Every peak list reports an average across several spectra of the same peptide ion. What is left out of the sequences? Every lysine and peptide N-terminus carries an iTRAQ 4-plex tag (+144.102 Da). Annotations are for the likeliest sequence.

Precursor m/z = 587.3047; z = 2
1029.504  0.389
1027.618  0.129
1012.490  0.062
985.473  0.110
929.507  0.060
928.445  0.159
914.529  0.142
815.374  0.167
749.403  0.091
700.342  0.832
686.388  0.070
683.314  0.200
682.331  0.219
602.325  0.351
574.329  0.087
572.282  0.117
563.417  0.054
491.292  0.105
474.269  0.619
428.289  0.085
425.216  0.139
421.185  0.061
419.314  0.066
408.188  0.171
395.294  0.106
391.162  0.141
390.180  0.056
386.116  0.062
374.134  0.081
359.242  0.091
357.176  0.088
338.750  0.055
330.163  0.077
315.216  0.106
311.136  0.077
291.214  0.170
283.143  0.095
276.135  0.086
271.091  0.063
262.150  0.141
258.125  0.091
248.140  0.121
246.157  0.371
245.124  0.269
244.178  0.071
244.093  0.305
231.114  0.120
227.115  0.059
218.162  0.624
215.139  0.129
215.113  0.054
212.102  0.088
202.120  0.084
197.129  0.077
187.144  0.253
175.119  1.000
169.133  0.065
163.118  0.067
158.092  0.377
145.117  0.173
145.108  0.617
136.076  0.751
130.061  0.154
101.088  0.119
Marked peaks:
175.119	y(1)
262.150	y(2)
425.216	y(3)
572.282	y(4)
700.342	y(5)
815.374	y(6)
408.188	y(6)²⁺
928.445	y(7)
246.157	b(1)
359.242	b(2)
474.269	b(3)
602.325	b(4)
749.403	b(5)
158.092	y(1)-NH3
245.124	y(2)-NH3
682.331	y(5)-H2O
683.314	y(5)-NH3
218.162	a(1)
574.329	a(4)
244.093	internal-DQ
248.140	internal-QF-CO
276.135	internal-QF
283.143	internal-FY-CO
311.136	internal-FY
357.176	internal-LDQ
391.162	internal-DQF
136.076	imm(Y)
145.108	cleaved tag
Call: TLDQFYSR
Conf.: 0.99
PTMs: only the fixed ones
Elemental formula: C50[13C]3H80N13[15N]O16
Theoretical neutral mass: 1172.5948 Da
Intensity explained: 69%
Residues whose order the peaks leave open: none

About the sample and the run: The sample is from Arabidopsis thaliana. Which fragmentation method? HCD.